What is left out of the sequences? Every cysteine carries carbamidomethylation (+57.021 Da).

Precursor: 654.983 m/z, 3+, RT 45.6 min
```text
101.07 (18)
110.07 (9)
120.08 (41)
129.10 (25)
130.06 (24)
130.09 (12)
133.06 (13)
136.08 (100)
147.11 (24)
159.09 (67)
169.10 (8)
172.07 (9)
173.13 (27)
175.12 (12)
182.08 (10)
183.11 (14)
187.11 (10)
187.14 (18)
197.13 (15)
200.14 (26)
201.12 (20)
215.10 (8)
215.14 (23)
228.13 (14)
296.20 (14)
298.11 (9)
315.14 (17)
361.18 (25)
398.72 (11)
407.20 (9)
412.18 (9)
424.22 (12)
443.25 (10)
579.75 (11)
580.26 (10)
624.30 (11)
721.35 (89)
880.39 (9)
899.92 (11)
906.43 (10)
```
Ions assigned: 101.07: Q immonium | 129.10: y(1)-H2O | 130.09: y(1)-NH3 | 136.08: Y immonium | 147.11: y(1) | 159.09: W immonium | 169.10: int PA | 172.07: int NG | 173.13: int TV-CO | 183.11: int TV-H2O | 187.14: a(2) | 197.13: b(2)-H2O | 201.12: int TV | 215.14: b(2) | 296.20: b(3)-H2O | 361.18: y(6)++ | 407.20: y(3)-NH3 | 412.18: int PAEN | 424.22: y(3) | 443.25: b(4) | 624.30: y(5) | 721.35: y(6) | 906.43: y(8)
Candidates, best first: {"ITVEWQWNGQPAENYK": "probable, 90%"}
Share of listed intensity explained: 70%
Bond coverage: 7 of 15
Cleavage: one end was not made by the enzyme

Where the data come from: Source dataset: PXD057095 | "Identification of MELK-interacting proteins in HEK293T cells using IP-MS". Source organism: Homo sapiens. Experimental condition: strain: HEK293T; material: cell lysate; extract: anti-FLAG immunoprecipitate, 3×FLAG peptide eluate; time: 48 h after transfection. The proteins were cleaved with trypsin. The mass spectrometer used was Q Exactive HF, with HCD as the fragmentation method.